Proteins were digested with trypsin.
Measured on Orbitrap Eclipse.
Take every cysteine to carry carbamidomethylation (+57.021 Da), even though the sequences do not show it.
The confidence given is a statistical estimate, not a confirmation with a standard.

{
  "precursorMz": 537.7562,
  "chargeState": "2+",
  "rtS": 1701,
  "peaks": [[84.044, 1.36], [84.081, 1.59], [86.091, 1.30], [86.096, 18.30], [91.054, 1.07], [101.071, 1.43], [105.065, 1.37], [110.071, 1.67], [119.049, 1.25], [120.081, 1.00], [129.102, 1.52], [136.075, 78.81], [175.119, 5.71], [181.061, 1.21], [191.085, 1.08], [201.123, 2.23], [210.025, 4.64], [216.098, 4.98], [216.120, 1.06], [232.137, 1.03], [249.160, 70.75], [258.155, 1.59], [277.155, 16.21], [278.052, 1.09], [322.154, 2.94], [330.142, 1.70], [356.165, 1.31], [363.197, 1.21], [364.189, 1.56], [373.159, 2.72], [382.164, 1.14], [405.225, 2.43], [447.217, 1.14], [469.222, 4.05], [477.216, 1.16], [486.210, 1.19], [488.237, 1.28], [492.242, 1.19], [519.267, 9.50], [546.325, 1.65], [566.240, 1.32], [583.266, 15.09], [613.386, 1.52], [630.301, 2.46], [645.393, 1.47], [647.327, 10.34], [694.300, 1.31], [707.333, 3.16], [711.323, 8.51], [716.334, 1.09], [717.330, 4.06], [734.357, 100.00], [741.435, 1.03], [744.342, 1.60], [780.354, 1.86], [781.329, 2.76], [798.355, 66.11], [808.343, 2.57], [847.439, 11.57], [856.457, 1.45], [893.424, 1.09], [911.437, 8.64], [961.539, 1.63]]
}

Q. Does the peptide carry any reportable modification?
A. Yes. Modification entry: oxidation on M7.

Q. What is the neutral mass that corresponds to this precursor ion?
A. 1073.498 Da, where the mass equals 2 times (m/z − 1.00728).

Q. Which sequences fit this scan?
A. YLSQNFM(ox)R
Match probability: 99%

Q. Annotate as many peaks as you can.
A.
| m/z | ion |
|---|---|
| 84.04 | imm. Q-NH3 |
| 86.10 | imm. L/I |
| 101.07 | imm. Q |
| 120.08 | imm. F |
| 136.08 | imm. Y |
| 175.12 | y(1) |
| 201.12 | internal LS |
| 216.10 | internal SQ |
| 249.16 | a(2) |
| 258.16 | y(2)-CH4SO |
| 277.16 | b(2) |
| 322.15 | y(2) |
| 330.14 | internal SQN |
| 356.17 | y(5)^2 |
| 364.19 | b(3) |
| 405.23 | y(3)-CH4SO |
| 447.22 | y(7)-H2O^2 |
| 469.22 | y(3) |
| 492.24 | b(4) |
| 519.27 | y(4)-CH4SO |
| 566.24 | y(4)-NH3 |
| 583.27 | y(4) |
| 647.33 | y(5)-CH4SO |
| 694.30 | y(5)-NH3 |
| 711.32 | y(5) |
| 734.36 | y(6)-CH4SO |
| 781.33 | y(6)-NH3 |
| 798.36 | y(6) |
| 847.44 | y(7)-CH4SO |
| 893.42 | y(7)-H2O |
| 911.44 | y(7) |

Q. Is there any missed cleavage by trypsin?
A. None.